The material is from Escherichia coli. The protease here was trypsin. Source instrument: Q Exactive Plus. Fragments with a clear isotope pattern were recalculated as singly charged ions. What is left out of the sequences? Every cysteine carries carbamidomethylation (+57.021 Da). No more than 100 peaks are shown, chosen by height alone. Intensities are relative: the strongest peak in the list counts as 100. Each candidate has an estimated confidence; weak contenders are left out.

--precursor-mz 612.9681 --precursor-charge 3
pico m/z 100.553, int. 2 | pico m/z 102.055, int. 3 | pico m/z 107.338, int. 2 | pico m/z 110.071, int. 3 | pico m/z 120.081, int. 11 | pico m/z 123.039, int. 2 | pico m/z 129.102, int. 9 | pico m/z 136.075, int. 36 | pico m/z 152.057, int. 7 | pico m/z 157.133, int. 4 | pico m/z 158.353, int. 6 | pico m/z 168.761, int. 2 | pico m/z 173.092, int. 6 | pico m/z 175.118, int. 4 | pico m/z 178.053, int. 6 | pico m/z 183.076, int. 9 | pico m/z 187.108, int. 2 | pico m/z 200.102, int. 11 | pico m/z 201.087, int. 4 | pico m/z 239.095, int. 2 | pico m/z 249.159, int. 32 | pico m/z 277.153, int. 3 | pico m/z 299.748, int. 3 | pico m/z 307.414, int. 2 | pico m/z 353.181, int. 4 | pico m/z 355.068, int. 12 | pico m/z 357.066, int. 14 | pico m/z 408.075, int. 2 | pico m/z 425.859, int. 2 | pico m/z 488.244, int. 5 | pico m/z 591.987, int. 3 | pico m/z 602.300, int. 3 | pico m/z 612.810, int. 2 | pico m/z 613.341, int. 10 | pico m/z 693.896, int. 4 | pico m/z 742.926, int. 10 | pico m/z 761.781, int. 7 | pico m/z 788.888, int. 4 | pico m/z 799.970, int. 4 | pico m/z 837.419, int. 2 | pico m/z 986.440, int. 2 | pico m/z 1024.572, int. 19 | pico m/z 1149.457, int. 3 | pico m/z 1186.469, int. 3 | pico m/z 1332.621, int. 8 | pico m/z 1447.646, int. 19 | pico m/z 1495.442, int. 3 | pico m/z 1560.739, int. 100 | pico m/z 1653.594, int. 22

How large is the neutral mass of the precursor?
1835.882 Da = 3 × (m/z − 1.00728).

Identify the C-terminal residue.
That is arginine (R).

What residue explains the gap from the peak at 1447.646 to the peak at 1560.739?
A residue mass of 113.084, that of leucine or isoleucine (L/I), matches the observed gap of 113.093.

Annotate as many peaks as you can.
175.12 [y1 +R], 488.24 [y7^2+], 602.30 [y9^2+ +LD], 1332.62 [y10 +E], 1447.65 [y11 +D], 1560.74 [y12 +I], 837.42 [y13^2+ +I], 277.15 [b2 +YI], 249.16 [a2], 102.06 [imm E], 136.08 [imm Y]

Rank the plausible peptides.
YIIDELDQICQRDR
Match probability: 99%

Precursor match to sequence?
The computed m/z is 612.9685; the error is therefore -0.6 ppm.

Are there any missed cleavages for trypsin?
Yes; the enzyme missed 1, after R12.

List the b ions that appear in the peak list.
b2.